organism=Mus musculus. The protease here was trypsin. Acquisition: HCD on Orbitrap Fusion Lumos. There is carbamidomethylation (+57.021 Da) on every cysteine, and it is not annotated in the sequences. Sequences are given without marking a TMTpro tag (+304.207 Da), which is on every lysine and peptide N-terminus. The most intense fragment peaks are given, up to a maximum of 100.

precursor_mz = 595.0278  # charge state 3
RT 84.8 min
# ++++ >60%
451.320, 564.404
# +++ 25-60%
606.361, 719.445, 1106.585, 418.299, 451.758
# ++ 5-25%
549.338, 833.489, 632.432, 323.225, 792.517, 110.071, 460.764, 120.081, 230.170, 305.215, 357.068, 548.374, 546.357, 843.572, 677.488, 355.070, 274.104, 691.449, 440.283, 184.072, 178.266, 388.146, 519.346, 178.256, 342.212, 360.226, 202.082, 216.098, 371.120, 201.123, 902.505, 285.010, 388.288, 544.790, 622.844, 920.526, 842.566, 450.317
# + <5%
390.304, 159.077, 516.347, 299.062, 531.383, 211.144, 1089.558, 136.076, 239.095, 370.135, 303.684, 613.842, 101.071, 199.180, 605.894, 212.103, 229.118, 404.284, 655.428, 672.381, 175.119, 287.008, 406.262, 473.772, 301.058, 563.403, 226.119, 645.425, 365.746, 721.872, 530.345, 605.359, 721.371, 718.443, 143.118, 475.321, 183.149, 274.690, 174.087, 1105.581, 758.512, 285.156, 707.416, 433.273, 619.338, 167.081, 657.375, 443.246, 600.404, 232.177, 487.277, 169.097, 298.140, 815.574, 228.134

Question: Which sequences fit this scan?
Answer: LMGLNSADLLK
Reliability: confident, 99%

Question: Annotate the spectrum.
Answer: 159.077 (internal SA) | 174.087 (internal NS-CO) | 184.072 (internal NS-H2O) | 201.123 (internal DL-CO) | 202.082 (internal NS) | 228.134 (internal LN) | 229.118 (internal DL) | 274.104 (internal SAD) | 285.156 (internal GLN) | 305.215 (cleaved tag) | 388.146 (internal NSAD) | 390.304 (a1) | 418.299 (b1) | 451.320 (y1) | 549.338 (b2) | 564.404 (y2) | 606.361 (b3) | 677.488 (y3) | 691.449 (a4) | 719.445 (b4) | 792.517 (y4) | 833.489 (b5) | 902.505 (b6-H2O) | 920.526 (b6) | 1089.558 (b8-NH3) | 1106.585 (b8)

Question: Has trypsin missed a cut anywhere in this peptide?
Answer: Missed sites: 0.

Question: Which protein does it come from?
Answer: Myosin-6 (Myh6, Q02566), residues 388 to 398; the same sequence is also encoded elsewhere (other genes: 1).

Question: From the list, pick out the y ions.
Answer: y1, y2, y3 and y4.

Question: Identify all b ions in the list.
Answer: b1, b2, b3, b4, b5, b6 and b8.